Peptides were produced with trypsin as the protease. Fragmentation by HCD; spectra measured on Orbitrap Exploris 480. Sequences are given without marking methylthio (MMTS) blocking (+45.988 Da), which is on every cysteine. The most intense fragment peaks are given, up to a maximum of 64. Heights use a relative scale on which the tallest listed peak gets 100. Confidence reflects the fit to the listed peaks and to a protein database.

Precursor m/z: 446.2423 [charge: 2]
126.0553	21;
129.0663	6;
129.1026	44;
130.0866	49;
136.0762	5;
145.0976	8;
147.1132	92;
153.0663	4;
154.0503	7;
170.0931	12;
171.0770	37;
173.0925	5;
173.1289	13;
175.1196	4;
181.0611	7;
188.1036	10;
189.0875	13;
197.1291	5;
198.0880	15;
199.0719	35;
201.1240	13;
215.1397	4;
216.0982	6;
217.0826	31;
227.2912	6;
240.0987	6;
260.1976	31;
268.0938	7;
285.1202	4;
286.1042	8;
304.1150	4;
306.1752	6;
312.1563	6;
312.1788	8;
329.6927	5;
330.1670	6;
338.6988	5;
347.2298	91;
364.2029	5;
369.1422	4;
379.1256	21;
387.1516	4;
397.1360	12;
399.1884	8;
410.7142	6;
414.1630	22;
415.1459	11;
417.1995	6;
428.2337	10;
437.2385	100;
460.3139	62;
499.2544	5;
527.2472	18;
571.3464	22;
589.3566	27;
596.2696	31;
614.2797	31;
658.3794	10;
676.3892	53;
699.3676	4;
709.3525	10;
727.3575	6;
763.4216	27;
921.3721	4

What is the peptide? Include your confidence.
1) QSSEISLK (confident)

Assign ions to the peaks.
437.2385	precursor-H2O^2
147.1132	y1
347.2298	y3
460.3139	y4
676.3892	y6
130.0866	y1-NH3
129.1026	y1-H2O
199.0719	b2-NH3
217.0826	int. SE
614.2797	b6-H2O
260.1976	y2
589.3566	y5
763.4216	y7
414.1630	b4-H2O
571.3464	y5-H2O
527.2472	b5-H2O
198.0880	b2-H2O
201.1240	int. IS
173.1289	int. IS-CO
189.0875	int. SE-CO
415.1459	b4-NH3
658.3794	y6-H2O
188.1036	a2
286.1042	b3-NH3
330.1670	int. SEI
727.3575	b7-H2O
216.0982	b2
417.1995	int. SSEI
312.1563	int. SEI-H2O
338.6988	y6^2
329.6927	y6-H2O^2
285.1202	b3-H2O
304.1150	int. SSE